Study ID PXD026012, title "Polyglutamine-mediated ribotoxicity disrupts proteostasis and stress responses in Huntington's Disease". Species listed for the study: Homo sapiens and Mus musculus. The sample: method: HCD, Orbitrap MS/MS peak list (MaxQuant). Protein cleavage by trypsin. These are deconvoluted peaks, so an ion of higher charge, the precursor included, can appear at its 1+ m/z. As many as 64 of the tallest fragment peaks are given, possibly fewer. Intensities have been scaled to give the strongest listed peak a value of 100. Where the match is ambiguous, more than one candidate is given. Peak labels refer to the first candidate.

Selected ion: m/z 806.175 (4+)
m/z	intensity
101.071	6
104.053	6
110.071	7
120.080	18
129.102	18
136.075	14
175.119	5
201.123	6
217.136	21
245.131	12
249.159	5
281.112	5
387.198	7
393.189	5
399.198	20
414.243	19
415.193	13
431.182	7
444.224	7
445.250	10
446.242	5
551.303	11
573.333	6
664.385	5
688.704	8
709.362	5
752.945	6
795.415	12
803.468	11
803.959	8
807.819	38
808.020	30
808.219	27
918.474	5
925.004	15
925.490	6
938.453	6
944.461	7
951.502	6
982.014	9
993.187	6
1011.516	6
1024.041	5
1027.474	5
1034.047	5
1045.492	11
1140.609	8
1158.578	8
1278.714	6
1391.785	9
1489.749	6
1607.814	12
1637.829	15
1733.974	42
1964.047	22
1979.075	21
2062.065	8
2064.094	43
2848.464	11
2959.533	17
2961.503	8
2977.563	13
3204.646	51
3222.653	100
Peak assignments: y19 2064.094; y16 1733.974; a2 217.136; y4 414.243; b28-NH3 2959.533; y17²⁺ 925.004; y28 2977.563; b2 245.131; y5 551.303; b10 1045.492; y14²⁺ 803.468; y18²⁺ 982.014; y12 1391.785; y19³⁺ 688.704; b11 1158.578; b9 944.461; imm(H) 110.071; y28³⁺ 993.187; imm(Q) 101.071; y13²⁺ 752.945; imm(M) 104.053; y11 1278.714; y1 175.119; y6 664.385; b10-H2O 1027.474; y19-NH3²⁺ 1024.041
Top candidate: MIQDGKGDVTITNDGATILKQMQVLHPAAR
Reliability: confident, 99%
Alternative assignments: -
Modified residues: none
Calculated mass: 3220.6697 Da
Matched intensity: 36%
Cleavages seen: 15 of 29
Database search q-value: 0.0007
Observed mass: 3220.671 Da
Stretches of unproven order: M1-I2, Q3-V9, G15-A16, K20-V24, P27-A29